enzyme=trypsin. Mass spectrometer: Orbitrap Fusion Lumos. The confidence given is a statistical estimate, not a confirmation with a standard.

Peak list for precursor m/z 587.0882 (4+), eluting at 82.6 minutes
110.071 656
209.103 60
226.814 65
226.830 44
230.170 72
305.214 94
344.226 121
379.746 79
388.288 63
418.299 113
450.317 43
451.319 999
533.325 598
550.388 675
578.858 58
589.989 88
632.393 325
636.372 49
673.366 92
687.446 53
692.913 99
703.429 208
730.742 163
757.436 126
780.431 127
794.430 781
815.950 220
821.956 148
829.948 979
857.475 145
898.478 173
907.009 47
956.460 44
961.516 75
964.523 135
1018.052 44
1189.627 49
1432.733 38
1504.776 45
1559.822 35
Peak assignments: 451.319 -> y1; 550.388 -> y2; 687.446 -> y3; 344.226 -> y3++; 379.746 -> y4++; 578.858 -> y7++; 636.372 -> y8++; 692.913 -> y9++; 757.436 -> y10++; 821.956 -> y11++; 857.475 -> y12++; 907.009 -> y13++; 964.523 -> y14++; 418.299 -> b1; 533.325 -> b2; 632.393 -> b3; 703.429 -> b4; 961.516 -> b6; 1189.627 -> b8; 673.366 -> b9++; 794.430 -> b11++; 829.948 -> b12++; 898.478 -> b13++; 209.103 -> internal AH; 110.071 -> immonium H; 305.214 -> intact tag
Ranking:
  [TMTpro]-IDVAEELDRLEAHVK[TMTpro] | near certain
Mods: a TMTpro tag on the N-terminus and a TMTpro tag on K15 | Formula: C91[13C]14H175N23[15N]4O32 | Precursor error: -0.5 ppm | Intensity explained: 86% | Bonds covered: 13 of 14 | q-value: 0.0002 | Neutral mass: 2344.324 Da | Residues whose order the peaks leave open: L10-E11